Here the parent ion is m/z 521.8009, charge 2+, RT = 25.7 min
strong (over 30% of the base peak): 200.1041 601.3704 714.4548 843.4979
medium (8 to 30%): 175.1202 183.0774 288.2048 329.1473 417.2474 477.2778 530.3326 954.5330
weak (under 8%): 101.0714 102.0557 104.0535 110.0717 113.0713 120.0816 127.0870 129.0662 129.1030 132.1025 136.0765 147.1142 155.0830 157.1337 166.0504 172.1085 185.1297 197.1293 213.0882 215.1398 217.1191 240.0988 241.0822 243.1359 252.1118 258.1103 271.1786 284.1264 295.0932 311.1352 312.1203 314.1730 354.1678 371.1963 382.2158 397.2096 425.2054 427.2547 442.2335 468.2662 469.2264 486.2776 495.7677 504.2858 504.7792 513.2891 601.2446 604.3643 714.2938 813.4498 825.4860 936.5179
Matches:
1. AQELALELR [very high]
Modifications: none; Chemical formula: C45H79N13O15; Precursor mass error: +5.2 ppm; Bonds covered: 8 of 8
Identified fragments:
101.0714,immonium Q
102.0557,immonium E
157.1337,internal LA-CO
172.1085,a2
175.1202,y1
183.0774,b2-NH3
185.1297,internal LA
200.1041,b2
215.1398,internal EL-CO
240.0988,internal QE-H2O
243.1359,internal EL
258.1103,internal QE
271.1786,y2-NH3
288.2048,y2
311.1352,b3-H2O
312.1203,b3-NH3
314.1730,internal ELA
329.1473,b3
371.1963,internal QEL
417.2474,y3
425.2054,b4-NH3
427.2547,internal ELAL
442.2335,b4
477.2778,y8-H2O++
486.2776,y8++
513.2891,prec-NH3++
530.3326,y4
601.3704,y5
714.4548,y6
825.4860,y7-H2O
843.4979,y7
954.5330,y8-NH3

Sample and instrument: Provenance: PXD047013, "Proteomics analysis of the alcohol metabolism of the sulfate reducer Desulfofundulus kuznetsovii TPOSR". This sample is of Desulfofundulus sp. TPOSR origin. Peptides were generated by digestion with trypsin. Instrument = Orbitrap Exploris 480; fragmentation = HCD.